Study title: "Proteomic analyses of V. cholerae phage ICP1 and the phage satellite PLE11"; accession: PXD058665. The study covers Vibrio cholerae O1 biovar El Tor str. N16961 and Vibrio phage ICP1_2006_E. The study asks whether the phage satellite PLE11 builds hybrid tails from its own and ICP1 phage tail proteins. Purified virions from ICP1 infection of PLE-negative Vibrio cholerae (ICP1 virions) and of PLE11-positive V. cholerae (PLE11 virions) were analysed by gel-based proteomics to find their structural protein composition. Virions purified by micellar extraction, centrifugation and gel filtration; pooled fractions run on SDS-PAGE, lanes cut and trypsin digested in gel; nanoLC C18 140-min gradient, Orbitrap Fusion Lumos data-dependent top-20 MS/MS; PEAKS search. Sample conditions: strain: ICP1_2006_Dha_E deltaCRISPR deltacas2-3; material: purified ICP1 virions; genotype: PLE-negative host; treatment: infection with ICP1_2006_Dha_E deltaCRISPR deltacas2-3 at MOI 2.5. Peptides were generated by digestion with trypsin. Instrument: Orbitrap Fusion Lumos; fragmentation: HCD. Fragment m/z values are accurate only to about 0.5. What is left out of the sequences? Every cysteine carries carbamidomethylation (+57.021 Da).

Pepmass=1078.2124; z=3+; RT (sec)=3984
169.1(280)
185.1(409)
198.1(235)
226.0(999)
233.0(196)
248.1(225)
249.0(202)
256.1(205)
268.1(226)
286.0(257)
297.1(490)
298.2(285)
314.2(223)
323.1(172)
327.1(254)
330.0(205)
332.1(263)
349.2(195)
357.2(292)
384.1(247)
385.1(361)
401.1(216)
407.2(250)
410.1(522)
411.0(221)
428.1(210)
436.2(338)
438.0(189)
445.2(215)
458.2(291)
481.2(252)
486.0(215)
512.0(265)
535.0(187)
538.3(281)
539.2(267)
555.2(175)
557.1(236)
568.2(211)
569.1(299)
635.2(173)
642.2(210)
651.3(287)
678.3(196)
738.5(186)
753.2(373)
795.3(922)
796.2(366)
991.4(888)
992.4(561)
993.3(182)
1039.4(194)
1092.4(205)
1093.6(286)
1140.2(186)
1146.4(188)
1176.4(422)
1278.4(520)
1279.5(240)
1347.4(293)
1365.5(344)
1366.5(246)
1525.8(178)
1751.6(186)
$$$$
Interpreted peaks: 226.0 (b3-18), 248.1 (y2), 297.1 (b6(2+)), 327.1 (b4-18), 332.1 (y3-17), 349.2 (y3), 428.1 (b5-18), 436.2 (y4), 651.3 (y7), 678.3 (a7), 738.5 (y8), 795.3 (y9), 796.2 (y9 M+1), 991.4 (y11), 992.4 (y11 M+1), 1092.4 (y12), 1278.4 (y14), 1279.5 (y14 M+1), 1365.5 (y15), 1366.5 (y15 M+1)
Top candidate: AATTTFLAPQPSPQASGQISGETPVGSGGTSTTK, fairly confident
Mods: none
Matched intensity: 42%
Source protein: Uncharacterized protein ORF78 (ORF78, F1D1A0)
Location: 139-172
Residues whose order the peaks leave open: A1-F6, L7-I19, G21-E22, P24-V25, G28-T30, T33-K34